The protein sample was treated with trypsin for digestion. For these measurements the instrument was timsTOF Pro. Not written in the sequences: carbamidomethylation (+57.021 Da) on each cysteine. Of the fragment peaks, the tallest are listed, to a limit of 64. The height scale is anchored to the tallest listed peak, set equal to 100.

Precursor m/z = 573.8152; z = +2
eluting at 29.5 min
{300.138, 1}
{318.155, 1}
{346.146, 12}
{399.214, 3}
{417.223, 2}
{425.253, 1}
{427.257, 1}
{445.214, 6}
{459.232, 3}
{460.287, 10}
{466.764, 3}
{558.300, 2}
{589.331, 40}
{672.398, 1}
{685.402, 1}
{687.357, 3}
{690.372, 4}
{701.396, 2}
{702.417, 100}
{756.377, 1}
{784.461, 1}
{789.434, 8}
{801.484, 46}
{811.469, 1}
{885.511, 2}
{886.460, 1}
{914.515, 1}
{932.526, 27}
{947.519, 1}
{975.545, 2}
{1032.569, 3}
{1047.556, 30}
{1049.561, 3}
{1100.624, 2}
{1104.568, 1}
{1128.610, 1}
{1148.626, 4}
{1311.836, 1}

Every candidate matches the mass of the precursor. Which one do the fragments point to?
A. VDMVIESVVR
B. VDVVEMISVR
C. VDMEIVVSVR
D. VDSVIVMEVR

(A)
The counts of b and y ions that match are 10 for A, 4 for B, 6 for C and 3 for D.

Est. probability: 99%
Labelled peaks: 702.417 -> y6; 801.484 -> y7; 589.331 -> y5; 1047.556 -> y9; 932.526 -> y8; 346.146 -> b3; 460.287 -> y4; 445.214 -> b4; 466.764 -> y8²⁺; 459.232 -> int. DMVI; 558.300 -> b5; 914.515 -> y8-H2O; 784.461 -> y7-NH3